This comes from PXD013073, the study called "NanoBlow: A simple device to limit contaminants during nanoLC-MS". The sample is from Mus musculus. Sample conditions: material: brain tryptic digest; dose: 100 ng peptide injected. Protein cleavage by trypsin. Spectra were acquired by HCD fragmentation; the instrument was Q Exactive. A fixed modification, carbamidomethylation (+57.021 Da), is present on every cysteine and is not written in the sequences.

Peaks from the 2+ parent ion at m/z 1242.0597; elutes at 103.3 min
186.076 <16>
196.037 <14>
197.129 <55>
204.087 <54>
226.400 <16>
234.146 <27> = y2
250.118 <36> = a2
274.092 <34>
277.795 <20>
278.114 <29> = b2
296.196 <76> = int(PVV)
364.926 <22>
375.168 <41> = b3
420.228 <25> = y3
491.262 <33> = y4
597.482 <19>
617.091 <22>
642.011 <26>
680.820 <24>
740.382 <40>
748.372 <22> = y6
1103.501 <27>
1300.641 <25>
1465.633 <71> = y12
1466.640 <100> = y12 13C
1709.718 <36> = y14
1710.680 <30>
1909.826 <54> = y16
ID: NYPVVSIEDPFDQDDWAAWSK as its M+1 isotope, favoured, 75%; another sequence or form, outside chance, 25%
Observed mass: 2482.105 Da (M+1 peak)